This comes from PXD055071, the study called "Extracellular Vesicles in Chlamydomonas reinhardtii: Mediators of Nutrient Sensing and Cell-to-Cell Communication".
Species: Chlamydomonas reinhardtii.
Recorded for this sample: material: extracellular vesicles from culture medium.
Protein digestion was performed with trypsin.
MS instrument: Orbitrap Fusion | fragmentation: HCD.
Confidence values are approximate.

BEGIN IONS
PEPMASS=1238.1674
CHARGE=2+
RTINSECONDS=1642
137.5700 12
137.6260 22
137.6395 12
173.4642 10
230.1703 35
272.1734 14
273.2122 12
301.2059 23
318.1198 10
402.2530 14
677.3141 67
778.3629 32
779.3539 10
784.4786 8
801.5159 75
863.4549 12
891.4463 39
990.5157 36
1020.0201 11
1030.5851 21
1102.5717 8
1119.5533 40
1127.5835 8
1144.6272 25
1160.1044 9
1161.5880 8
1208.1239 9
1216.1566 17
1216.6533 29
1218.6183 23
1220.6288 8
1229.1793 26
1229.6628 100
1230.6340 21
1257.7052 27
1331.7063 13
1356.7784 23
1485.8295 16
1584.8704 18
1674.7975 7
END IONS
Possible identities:
1. (tmt)-ATC(cam)DTIVEVLNGGDATK(tmt)PR, high, 99%
Modifications: a TMT 6/10/11-plex tag on the N-terminus, carbamidomethylation on C3 and a TMT 6/10/11-plex tag on K17
Calculated mass: 2474.3205 Da
Intensity explained: 78%
Cleavages seen: 12 of 18
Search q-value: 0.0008
Precursor neutral mass: 2474.320 Da
Peak assignments: {"230.17": "cleaved tag", "272.17": "y2+", "273.21": "a1+", "301.21": "b1+", "402.25": "b2+", "677.31": "b4+", "778.36": "b5+", "784.48": "y5-NH3+", "801.52": "y5+", "891.45": "b6+", "990.52": "b7+", "1030.59": "y8+", "1102.57": "b17++", "1119.55": "b8+", "1127.58": "y9-NH3+", "1144.63": "y9+", "1218.62": "b9+", "1229.18": "prec-H2O++", "1229.66": "prec-NH3++", "1257.71": "y10+", "1331.71": "b10+", "1356.78": "y11+", "1485.83": "y12+", "1584.87": "y13+", "1674.80": "b14+"}